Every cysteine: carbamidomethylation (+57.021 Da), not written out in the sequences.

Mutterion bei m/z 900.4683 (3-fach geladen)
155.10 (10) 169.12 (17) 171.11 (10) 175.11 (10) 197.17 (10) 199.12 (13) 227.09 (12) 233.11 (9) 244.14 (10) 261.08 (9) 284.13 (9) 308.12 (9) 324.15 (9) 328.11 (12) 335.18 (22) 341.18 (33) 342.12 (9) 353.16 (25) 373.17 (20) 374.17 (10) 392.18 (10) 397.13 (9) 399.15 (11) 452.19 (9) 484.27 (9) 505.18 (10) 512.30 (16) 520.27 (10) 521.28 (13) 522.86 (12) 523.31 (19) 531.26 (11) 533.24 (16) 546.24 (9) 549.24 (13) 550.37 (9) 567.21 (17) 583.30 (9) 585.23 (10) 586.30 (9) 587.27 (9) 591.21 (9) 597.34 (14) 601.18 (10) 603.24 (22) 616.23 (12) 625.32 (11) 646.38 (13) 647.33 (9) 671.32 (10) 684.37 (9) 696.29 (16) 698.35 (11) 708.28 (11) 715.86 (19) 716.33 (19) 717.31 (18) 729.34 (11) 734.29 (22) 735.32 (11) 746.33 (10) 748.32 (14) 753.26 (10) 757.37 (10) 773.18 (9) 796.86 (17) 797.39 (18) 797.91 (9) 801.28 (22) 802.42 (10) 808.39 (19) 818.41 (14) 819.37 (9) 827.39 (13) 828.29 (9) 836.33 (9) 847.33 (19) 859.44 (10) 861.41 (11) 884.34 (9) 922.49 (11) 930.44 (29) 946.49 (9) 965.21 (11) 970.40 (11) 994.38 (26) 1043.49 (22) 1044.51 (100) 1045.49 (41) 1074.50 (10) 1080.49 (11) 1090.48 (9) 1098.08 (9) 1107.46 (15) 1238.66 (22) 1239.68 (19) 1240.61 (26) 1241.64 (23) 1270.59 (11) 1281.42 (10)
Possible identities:
#1 MDDKLMLM[Oxidation]IPGPTPVPETALLAMAK 98%
Chemical formula: C119H203N27O35S4
Monoisotopic mass: 2698.3818 Da
Mass error: +0.5 ppm
Intensity explained: 29%
Organism: Trichodesmium erythraeum
Residues the ladder does not order: M1-L5, G11-T13, P14-V15, P16-E17, T18-A19, L21-K25
Identified fragments:
533.24  y5
585.23  b5-H2O
603.24  b5
646.38  y6
734.29  b6
735.32  b6 isotope
748.32  y15++
796.86  y16++
818.41  y8
819.37  y8 isotope
847.33  b7
930.44  y9-NH3
994.38  b8
1044.51  y10
1045.49  y10 isotope
1090.48  b9-NH3
1107.46  b9
1240.61  y12

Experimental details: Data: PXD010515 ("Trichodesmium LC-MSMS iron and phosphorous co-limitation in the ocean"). Sample origin: Trichodesmium erythraeum IMS101. Recorded for this sample: strain: IMS101. Peptides were generated by digestion with trypsin. Instrument: Orbitrap Fusion. Fragments were measured at unit resolution, so match them within 0.5 m/z.